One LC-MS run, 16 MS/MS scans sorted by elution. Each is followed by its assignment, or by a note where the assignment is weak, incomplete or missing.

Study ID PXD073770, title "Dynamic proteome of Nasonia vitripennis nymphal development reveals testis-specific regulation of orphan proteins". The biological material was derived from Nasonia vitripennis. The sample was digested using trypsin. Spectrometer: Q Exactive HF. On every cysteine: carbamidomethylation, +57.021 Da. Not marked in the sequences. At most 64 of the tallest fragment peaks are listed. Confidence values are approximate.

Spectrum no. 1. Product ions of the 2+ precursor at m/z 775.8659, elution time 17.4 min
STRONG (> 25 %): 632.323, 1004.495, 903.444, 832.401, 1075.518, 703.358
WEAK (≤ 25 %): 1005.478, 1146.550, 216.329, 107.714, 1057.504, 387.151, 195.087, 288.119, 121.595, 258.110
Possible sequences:
1. TSSEAATAEAPASTEK (highly likely, 90%)
Mods: none | Precursor mass error: +4.2 ppm | Taxon: Nasonia vitripennis
Peak annotations: y_6 at 632.323 | y_10 at 1004.495 | y_9 at 903.444 | y_8 at 832.401 | y_11 at 1075.518 | y_7 at 703.358 | y_12 at 1146.550 | y_11-H2O at 1057.504 | b_4-H2O at 387.151 | int SEA at 288.119 | b_3-H2O at 258.110

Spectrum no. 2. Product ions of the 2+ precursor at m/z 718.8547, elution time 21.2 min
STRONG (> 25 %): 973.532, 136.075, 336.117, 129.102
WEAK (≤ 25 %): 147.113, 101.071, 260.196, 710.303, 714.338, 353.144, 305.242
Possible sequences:
1. DGYQPTASKNDLK (highly likely, 90%)
Mods: none | Precursor mass error: +0.4 ppm | Taxon: Nasonia vitripennis
Peak annotations: y_9 at 973.532 | immonium Y at 136.075 | b_3 at 336.117 | y_1-H2O at 129.102 | y_1 at 147.113 | immonium Q at 101.071 | y_2 at 260.196

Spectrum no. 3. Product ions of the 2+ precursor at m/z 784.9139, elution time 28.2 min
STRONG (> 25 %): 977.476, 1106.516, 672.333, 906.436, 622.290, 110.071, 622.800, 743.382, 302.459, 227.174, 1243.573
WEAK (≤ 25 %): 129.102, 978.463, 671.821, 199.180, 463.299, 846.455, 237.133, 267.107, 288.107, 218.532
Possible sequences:
1. IIVHEAYAPAQSNR (almost certain, 99%)
Mods: none | Precursor mass error: +1.6 ppm | Taxon: Nasonia vitripennis
Peak annotations: y_9 at 977.476 | y_10 at 1106.516 | y_6 at 672.333 | y_8 at 906.436 | y_11 2+ at 622.290 | immonium H at 110.071 | b_2 at 227.174 | y_11 at 1243.573 | y_12 2+ at 671.821 | a_2 at 199.180 | b_4 at 463.299 | int VH at 237.133 | int HE at 267.107

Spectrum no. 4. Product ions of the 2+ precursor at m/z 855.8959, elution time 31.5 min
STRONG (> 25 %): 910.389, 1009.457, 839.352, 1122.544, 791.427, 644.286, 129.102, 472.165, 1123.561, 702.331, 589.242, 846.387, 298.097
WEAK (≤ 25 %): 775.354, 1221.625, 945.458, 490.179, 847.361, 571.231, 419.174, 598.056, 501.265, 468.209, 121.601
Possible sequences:
1. SGESEVIVAGGQESM(ox)SK (highly likely, 90%)
Mods: oxidation on M15 | Precursor mass error: -0.3 ppm | Taxon: Nasonia vitripennis
Peak annotations: y_9 at 910.389 | y_10 at 1009.457 | y_8 at 839.352 | y_11 at 1122.544 | y_1-H2O at 129.102 | b_5-H2O at 472.165 | b_7 at 702.331 | b_6 at 589.242 | y_9-CH4SO at 846.387 | y_15-NH3 2+ at 775.354 | y_12 at 1221.625 | y_10-CH4SO at 945.458 | b_5 at 490.179 | b_6-H2O at 571.231 | y_4 at 468.209

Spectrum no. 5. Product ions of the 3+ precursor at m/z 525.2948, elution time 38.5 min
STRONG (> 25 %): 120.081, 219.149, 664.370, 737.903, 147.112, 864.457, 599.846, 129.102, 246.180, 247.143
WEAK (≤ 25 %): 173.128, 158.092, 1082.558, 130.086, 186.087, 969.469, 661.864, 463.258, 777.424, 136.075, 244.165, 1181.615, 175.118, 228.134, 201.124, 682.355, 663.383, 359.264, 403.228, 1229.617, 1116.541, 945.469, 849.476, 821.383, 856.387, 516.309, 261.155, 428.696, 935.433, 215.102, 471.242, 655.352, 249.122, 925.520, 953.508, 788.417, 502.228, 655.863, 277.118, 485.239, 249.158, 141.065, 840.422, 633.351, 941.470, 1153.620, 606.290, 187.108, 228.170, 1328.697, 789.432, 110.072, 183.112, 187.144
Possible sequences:
1. VFEGNRPTNSILVK (highly likely, 90%)
Mods: none | Precursor mass error: +0.1 ppm | Taxon: Nasonia vitripennis
Peak annotations: immonium F at 120.081 | a_2 at 219.149 | y_12 2+ at 664.370 | y_13 2+ at 737.903 | y_1 at 147.112 | y_11 2+ at 599.846 | y_1-H2O at 129.102 | y_2 at 246.180 | b_2 at 247.143 | int SI-CO at 173.128 | y_1-NH3 at 130.086 | int SI at 201.124 | y_3 at 359.264 | int FE-CO at 249.122 | int FE at 277.118 | y_2-H2O at 228.170 | b_12 at 1328.697 | int SI-H2O at 183.112
Apparently also in the isolation window: NASNFIVER [z=2] - y_1 at 175.118 | b_2 at 186.087 | y_3 at 403.228 | y_4 at 516.309 | y_5 at 663.383 | y_6 at 777.424 | y_7 at 864.457

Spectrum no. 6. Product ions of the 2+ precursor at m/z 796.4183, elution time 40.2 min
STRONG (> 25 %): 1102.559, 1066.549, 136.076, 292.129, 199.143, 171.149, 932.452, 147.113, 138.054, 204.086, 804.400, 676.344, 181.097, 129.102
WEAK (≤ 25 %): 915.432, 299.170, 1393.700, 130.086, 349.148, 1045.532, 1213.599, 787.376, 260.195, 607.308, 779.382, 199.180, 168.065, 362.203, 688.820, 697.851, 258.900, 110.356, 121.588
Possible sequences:
1. VVYQGLQQCQQIK (almost certain, 99%)
Mods: only the fixed ones | Precursor mass error: +2.0 ppm
Peak annotations: y_9 at 1102.559 | immonium Y at 136.076 | int YQ at 292.129 | b_2 at 199.143 | a_2 at 171.149 | y_7 at 932.452 | y_1 at 147.113 | y_6 at 804.400 | y_5 at 676.344 | y_1-H2O at 129.102 | y_7-NH3 at 915.432 | int QGL at 299.170 | y_11 at 1393.700 | y_1-NH3 at 130.086 | int YQG at 349.148 | y_8 at 1045.532 | y_10-NH3 at 1213.599 | y_6-NH3 at 787.376 | y_2 at 260.195 | y_10-NH3 2+ at 607.308 | b_3 at 362.203

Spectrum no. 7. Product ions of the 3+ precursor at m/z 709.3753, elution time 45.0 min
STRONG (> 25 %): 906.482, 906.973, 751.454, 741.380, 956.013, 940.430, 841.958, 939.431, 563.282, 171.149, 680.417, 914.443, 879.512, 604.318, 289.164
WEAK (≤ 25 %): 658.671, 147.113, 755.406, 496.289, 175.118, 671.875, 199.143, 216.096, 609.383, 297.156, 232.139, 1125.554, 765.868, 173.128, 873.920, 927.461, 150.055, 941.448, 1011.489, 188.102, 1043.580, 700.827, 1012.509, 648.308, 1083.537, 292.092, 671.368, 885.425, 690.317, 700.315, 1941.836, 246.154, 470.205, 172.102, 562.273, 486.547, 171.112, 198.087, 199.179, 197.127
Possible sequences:
1. NTVENNLVLYHISNRPSR (highly likely, 90%)
Mods: none | Precursor mass error: +0.6 ppm
Peak annotations: y_15 2+ at 906.482 | y_16 2+ at 956.013 | y_14 2+ at 841.958 | y_1 at 175.118 | y_11 2+ isotope at 671.875 | b_2 at 216.096 | b_3-H2O at 297.156 | a_2 at 188.102 | y_11 2+ at 671.368 | b_2-H2O at 198.087

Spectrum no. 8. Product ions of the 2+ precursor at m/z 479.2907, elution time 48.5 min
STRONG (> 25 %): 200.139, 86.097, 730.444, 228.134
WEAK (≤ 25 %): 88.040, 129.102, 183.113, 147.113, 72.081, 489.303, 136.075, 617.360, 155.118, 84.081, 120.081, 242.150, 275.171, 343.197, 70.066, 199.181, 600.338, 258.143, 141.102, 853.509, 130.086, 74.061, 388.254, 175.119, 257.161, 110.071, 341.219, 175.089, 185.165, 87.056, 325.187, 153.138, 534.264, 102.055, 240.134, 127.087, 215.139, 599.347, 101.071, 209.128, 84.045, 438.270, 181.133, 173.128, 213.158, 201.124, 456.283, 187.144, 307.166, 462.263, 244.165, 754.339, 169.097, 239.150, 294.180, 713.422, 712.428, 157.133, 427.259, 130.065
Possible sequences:
1. NILQTLQK (almost certain, 99%)
Mods: none | Precursor mass error: +1.4 ppm | Taxon: Nasonia vitripennis
Peak annotations: a_2 at 200.139 | immonium L/I at 86.097 | y_6 at 730.444 | b_2 at 228.134 | y_1-H2O at 129.102 | y_1 at 147.113 | y_4 at 489.303 | y_5 at 617.360 | immonium K-NH3 at 84.081 | int LQ at 242.150 | y_2 at 275.171 | int LQT at 343.197 | y_5-NH3 at 600.338 | y_2-NH3 at 258.143 | y_1-NH3 at 130.086 | immonium T at 74.061 | y_3 at 388.254 | y_2-H2O at 257.161 | b_3 at 341.219 | a_1 at 87.056 | int LQT-H2O at 325.187 | int TL at 215.139 | y_5-H2O at 599.347 | immonium Q at 101.071 | immonium Q-NH3 at 84.045 | int ILQT at 456.283 | int TL-CO at 187.144 | y_6-NH3 at 713.422 | y_6-H2O at 712.428

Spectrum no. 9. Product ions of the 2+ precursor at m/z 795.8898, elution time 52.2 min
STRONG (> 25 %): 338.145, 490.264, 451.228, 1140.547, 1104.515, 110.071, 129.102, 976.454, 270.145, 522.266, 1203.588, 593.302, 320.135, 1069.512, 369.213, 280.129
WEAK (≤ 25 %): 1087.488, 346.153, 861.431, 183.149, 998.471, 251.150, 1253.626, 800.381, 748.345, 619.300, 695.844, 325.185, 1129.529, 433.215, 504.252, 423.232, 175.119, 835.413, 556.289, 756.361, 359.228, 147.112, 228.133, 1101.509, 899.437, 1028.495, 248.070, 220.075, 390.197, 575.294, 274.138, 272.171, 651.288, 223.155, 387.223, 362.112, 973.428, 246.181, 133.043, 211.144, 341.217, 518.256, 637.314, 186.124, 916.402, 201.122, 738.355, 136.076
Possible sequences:
1. EAHLAAYCGKPINF (almost certain, 99%)
Mods: only the fixed ones | Precursor mass error: -0.6 ppm | Taxon: Nasonia vitripennis
Peak annotations: b_3 at 338.145 | y_4 at 490.264 | b_4 at 451.228 | y_10 at 1140.547 | immonium H at 110.071 | b_5 at 522.266 | b_6 at 593.302 | b_3-H2O at 320.135 | y_9 at 1069.512 | y_2 at 280.129 | int CGK at 346.153 | int PI-CO at 183.149 | y_8 at 998.471 | int HL at 251.150 | y_11 at 1253.626 | y_12 2+ at 695.844 | int PIN at 325.185 | b_4-H2O at 433.215 | b_5-H2O at 504.252 | a_4 at 423.232 | y_7 at 835.413 | b_7 at 756.361 | int IN at 228.133 | b_10 at 1101.509 | b_6-H2O at 575.294 | int HL-CO at 223.155 | immonium C(cam) at 133.043 | int PI at 211.144 | int GK at 186.124 | b_8 at 916.402 | b_7-H2O at 738.355 | immonium Y at 136.076
Apparently also in the isolation window: LSSVVQDLETQNEK [z=2] - y_1 at 147.112 | b_2 at 201.122 | b_4 at 387.223 | y_3 at 390.197 | y_4 at 518.256 | y_5 at 619.300 | y_6 at 748.345 | y_7 at 861.431 | y_8 at 976.454 | y_9 at 1104.515 | y_10 at 1203.588

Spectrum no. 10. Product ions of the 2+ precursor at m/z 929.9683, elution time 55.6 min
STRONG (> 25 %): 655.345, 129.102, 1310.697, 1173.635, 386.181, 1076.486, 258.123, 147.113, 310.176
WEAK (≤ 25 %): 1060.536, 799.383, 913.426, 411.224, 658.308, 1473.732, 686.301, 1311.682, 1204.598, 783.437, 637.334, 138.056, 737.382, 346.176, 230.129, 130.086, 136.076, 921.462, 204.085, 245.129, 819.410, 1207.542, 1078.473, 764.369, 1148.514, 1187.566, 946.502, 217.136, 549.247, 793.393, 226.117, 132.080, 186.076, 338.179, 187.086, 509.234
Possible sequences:
1. AWQYHLNYKPFTYK (almost certain, 99%)
Mods: none | Precursor mass error: +1.0 ppm | Taxon: Nasonia vitripennis
Peak annotations: y_5 at 655.345 | y_1-H2O at 129.102 | y_10 at 1310.697 | y_9 at 1173.635 | b_3 at 386.181 | b_8 at 1076.486 | b_2 at 258.123 | y_1 at 147.113 | y_2 at 310.176 | y_8 at 1060.536 | b_6 at 799.383 | b_7 at 913.426 | y_3 at 411.224 | a_5 at 658.308 | y_11 at 1473.732 | b_5 at 686.301 | b_9 at 1204.598 | y_6 at 783.437 | y_5-H2O at 637.334 | y_11 2+ at 737.382 | int PFT at 346.176 | a_2 at 230.129 | y_1-NH3 at 130.086 | immonium Y at 136.076 | precursor-NH3 2+ at 921.462 | int PF at 245.129 | b_9-NH3 at 1187.566 | y_7 at 946.502 | b_4 at 549.247

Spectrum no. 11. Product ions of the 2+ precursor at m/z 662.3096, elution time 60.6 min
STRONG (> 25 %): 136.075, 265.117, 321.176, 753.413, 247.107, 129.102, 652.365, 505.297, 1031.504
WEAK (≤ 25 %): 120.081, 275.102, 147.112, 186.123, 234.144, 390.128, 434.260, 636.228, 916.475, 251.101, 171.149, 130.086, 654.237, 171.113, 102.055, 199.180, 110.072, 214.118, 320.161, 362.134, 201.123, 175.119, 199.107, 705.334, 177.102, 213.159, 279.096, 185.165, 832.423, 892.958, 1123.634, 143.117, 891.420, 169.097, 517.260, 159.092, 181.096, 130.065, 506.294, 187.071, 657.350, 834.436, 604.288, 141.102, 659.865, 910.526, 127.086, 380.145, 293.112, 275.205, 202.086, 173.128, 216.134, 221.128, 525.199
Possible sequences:
1. EYDYTFAISSK (almost certain, 99%)
Mods: none | Precursor mass error: +1.2 ppm | Taxon: Nasonia vitripennis
Peak annotations: immonium Y at 136.075 | a_2 at 265.117 | y_3 at 321.176 | y_7 at 753.413 | y_1-H2O at 129.102 | y_6 at 652.365 | y_5 at 505.297 | y_9 at 1031.504 | immonium F at 120.081 | b_2-H2O at 275.102 | y_1 at 147.112 | y_2 at 234.144 | b_3-H2O at 390.128 | y_4 at 434.260 | y_8 at 916.475 | int YD-CO at 251.101 | y_1-NH3 at 130.086 | b_5-H2O at 654.237 | a_1 at 102.055 | int TFA at 320.161 | int IS at 201.123 | int YD at 279.096 | a_3 at 380.145 | b_2 at 293.112 | int IS-CO at 173.128 | y_2-H2O at 216.134

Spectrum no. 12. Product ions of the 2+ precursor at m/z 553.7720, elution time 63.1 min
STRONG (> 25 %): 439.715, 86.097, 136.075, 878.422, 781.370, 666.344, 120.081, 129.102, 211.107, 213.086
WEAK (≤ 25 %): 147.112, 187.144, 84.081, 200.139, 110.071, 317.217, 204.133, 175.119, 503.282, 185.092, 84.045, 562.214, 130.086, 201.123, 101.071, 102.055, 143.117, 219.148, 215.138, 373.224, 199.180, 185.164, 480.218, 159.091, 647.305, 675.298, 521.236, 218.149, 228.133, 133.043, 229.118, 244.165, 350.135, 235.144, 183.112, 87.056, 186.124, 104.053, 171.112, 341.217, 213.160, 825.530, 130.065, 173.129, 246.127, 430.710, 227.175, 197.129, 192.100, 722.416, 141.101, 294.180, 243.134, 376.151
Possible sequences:
1. (ac)-SVPDYGELGK (almost certain, 99%)
Mods: acetylation on the N-terminus | Precursor mass error: +0.3 ppm | Taxon: Nasonia vitripennis
Peak annotations: y_8 2+ at 439.715 | immonium L/I at 86.097 | immonium Y at 136.075 | y_8 at 878.422 | y_7 at 781.370 | y_6 at 666.344 | y_1-H2O at 129.102 | b_2-H2O at 211.107 | int PD at 213.086 | y_1 at 147.112 | immonium K-NH3 at 84.081 | y_3 at 317.217 | y_2 at 204.133 | y_5 at 503.282 | int PD-CO at 185.092 | immonium E-H2O at 84.045 | int PDYGE at 562.214 | y_1-NH3 at 130.086 | a_2 at 201.123 | a_1 at 102.055 | int LG-CO at 143.117 | int EL-CO at 215.138 | int PDYGEL at 675.298 | b_2 at 229.118 | int YGE at 350.135 | y_2-H2O at 186.124 | int LG at 171.112 | y_8-H2O 2+ at 430.710 | int VP at 197.129 | int EL at 243.134 | int PDY at 376.151

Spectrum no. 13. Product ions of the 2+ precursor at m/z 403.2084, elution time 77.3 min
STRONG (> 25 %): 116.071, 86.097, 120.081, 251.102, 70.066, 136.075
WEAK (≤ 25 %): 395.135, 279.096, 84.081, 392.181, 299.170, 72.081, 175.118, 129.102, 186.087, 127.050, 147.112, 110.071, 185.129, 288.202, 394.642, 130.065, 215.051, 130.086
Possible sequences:
1. DYLANIP (about even, 55%)
Peak annotations: y_1 at 116.071 | immonium L/I at 86.097 | a_2 at 251.102 | immonium P at 70.066 | immonium Y at 136.075 | b_2 at 279.096 | b_3 at 392.181 | int LAN at 299.170 | int AN at 186.087 | int LA at 185.129

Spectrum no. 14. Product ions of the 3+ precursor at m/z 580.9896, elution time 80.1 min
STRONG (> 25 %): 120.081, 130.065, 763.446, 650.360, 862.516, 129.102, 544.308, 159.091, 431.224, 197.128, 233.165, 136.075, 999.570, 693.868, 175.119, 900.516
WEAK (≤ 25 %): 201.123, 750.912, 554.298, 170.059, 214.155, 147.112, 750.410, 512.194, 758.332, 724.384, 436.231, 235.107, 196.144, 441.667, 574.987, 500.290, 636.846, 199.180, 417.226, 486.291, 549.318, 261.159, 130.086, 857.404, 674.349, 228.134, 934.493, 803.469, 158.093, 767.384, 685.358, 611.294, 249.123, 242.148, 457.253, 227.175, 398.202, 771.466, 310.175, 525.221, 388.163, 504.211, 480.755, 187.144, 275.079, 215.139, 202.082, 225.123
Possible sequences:
1. QLLNCLHVITLFNR (almost certain, 99%)
Mods: only the fixed ones | Precursor mass error: -2.0 ppm | Taxon: Nasonia vitripennis
Peak annotations: immonium F at 120.081 | y_6 at 763.446 | y_5 at 650.360 | y_7 at 862.516 | b_7-H2O 2+ at 431.224 | int IT-H2O at 197.128 | int LF-CO at 233.165 | y_8 at 999.570 | y_11 2+ at 693.868 | y_1 at 175.119 | y_12 2+ isotope at 750.912 | a_2 at 214.155 | y_12 2+ at 750.410 | b_6-H2O at 724.384 | y_3 at 436.231 | precursor-H2O 3+ at 574.987 | y_8 2+ at 500.290 | y_10 2+ at 636.846 | int LL-CO at 199.180 | y_4 at 549.318 | int LF at 261.159 | int LN at 228.134 | y_1-NH3 at 158.093 | y_11-NH3 2+ at 685.358 | b_5-H2O at 611.294 | b_2 at 242.148 | int LL at 227.175 | int NCLH at 525.221 | int LNC at 388.163 | b_8-H2O 2+ at 480.755 | int IT-CO at 187.144 | int NC at 275.079 | int IT at 215.139 | b_2-NH3 at 225.123

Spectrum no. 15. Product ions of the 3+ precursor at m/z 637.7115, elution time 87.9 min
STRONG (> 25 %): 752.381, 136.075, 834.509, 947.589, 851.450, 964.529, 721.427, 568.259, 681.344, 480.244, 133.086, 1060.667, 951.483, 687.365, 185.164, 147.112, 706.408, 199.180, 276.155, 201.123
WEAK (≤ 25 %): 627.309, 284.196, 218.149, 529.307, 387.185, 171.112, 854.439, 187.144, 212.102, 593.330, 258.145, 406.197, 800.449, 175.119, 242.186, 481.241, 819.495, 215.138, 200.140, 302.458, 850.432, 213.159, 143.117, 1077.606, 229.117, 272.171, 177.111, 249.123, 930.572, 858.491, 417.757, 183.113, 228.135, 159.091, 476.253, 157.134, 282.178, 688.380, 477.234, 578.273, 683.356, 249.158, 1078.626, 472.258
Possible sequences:
1. KLPPVADLIIVALYEEK (almost certain, 99%)
Mods: none | Precursor mass error: -0.1 ppm | Taxon: Nasonia vitripennis
Peak annotations: y_6 at 752.381 | immonium Y at 136.075 | b_8 at 834.509 | b_9 at 947.589 | y_7 at 851.450 | y_8 at 964.529 | b_7 at 721.427 | y_4 at 568.259 | y_5 at 681.344 | int PPVAD at 480.244 | b_10 at 1060.667 | int IV-CO at 185.164 | y_1 at 147.112 | y_2 at 276.155 | int DL-CO at 201.123 | int IVA at 284.196 | y_3-H2O at 387.185 | int VA at 171.112 | int PPVADL at 593.330 | y_2-H2O at 258.145 | int LYE at 406.197 | b_2 at 242.186 | int IV at 213.159 | int VA-CO at 143.117 | y_9 at 1077.606 | int DL at 229.117 | b_9-NH3 at 930.572 | b_8 2+ at 417.757 | int ALYE at 477.234

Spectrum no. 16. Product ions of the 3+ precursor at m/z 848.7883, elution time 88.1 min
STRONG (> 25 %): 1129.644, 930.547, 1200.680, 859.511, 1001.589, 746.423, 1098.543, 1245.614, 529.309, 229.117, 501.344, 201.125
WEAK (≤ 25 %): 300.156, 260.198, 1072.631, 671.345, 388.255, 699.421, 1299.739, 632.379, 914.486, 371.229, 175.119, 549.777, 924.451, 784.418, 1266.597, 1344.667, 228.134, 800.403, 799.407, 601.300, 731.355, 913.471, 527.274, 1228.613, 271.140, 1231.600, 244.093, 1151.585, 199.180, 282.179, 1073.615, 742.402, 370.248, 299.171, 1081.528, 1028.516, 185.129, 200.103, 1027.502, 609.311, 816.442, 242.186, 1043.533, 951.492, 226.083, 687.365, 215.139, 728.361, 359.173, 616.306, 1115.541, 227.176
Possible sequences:
1. IKNDEALENAFVAGAAALNMLQLK (almost certain, 99%)
Mods: none | Precursor mass error: +0.5 ppm | Taxon: Nasonia vitripennis
Peak annotations: y_11 at 1129.644 | y_8 at 930.547 | y_12 at 1200.680 | y_7 at 859.511 | y_9 at 1001.589 | y_6 at 746.423 | b_10 at 1098.543 | b_11 at 1245.614 | y_4 at 501.344 | y_2 at 260.198 | y_10 at 1072.631 | b_6 at 671.345 | y_3 at 388.255 | y_13 at 1299.739 | y_5 at 632.379 | y_3-NH3 at 371.229 | b_10 2+ at 549.777 | b_7 at 784.418 | b_12 at 1344.667 | int LN at 228.134 | b_16-NH3 2+ at 799.407 | b_8 at 913.471 | int AGAA at 271.140 | int EN at 244.093 | y_3-H2O at 370.248 | int ALN at 299.171 | b_10-NH3 at 1081.528 | int AL at 185.129 | int AGA at 200.103 | b_9 at 1027.502 | y_16 2+ at 816.442 | b_2 at 242.186 | int EN-H2O at 226.083 | b_14-NH3 2+ at 728.361 | int LNM at 359.173